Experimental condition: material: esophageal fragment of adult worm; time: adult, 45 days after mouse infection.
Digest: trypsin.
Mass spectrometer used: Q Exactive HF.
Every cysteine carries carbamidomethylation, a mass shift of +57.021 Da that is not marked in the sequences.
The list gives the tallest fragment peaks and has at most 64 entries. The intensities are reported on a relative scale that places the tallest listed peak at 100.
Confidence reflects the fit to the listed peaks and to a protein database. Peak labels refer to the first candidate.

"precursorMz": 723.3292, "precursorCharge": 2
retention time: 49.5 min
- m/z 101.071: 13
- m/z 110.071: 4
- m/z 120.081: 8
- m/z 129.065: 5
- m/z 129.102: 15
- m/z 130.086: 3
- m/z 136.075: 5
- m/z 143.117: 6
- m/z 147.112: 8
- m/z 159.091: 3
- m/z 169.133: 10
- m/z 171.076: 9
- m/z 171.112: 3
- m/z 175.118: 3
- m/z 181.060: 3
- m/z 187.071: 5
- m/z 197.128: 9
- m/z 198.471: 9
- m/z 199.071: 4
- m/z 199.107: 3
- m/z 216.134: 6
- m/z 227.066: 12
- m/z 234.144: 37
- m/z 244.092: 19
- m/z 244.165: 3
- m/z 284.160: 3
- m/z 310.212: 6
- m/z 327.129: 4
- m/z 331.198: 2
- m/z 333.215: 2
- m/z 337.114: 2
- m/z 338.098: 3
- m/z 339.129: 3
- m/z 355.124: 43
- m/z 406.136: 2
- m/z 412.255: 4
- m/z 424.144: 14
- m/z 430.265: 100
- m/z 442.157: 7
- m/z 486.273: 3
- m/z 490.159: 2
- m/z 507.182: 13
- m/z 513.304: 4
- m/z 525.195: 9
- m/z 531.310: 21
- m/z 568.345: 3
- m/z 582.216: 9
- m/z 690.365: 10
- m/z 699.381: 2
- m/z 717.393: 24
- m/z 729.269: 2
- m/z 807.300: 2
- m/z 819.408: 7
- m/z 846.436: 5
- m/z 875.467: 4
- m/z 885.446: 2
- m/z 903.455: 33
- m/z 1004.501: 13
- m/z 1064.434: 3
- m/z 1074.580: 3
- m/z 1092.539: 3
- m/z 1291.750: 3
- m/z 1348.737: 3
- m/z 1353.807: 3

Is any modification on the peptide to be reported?
Yes. Present: cyclisation to pyroglutamate on the N-terminus.

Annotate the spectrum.
147.112 (y1) | 234.144 (y2) | 333.215 (y3) | 430.265 (y4) | 531.310 (y5) | 717.393 (y6) | 846.436 (y7) | 903.455 (y8) | 1004.501 (y9) | 227.066 (b2) | 355.124 (b3) | 442.157 (b4) | 729.269 (b7) | 129.102 (y1-H2O) | 130.086 (y1-NH3) | 216.134 (y2-H2O) | 412.255 (y4-H2O) | 513.304 (y5-H2O) | 699.381 (y6-H2O) | 885.446 (y8-H2O) | 337.114 (b3-H2O) | 338.098 (b3-NH3) | 424.144 (b4-H2O) | 525.195 (b5-H2O) | 582.216 (b6-H2O) | 199.071 (a2) | 327.129 (a3) | 169.133 (int(PV-CO)) | 171.112 (int(TP-CO)) | 187.071 (int(GE)) | 197.128 (int(PV)) | 199.107 (int(TP)) | 244.092 (int(DQ)) | 284.160 (int(PVS)) | 101.071 (Imm-Q) | 159.091 (Imm-W)

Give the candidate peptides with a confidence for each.
[Gln->pyro-Glu]-QDQSTGEWTPVSK - 99%

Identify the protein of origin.
non-specific serine/threonine protein kinase (A0A5K4ELN3), residues 4430 to 4442; the same sequence is also encoded elsewhere (other genes: 1).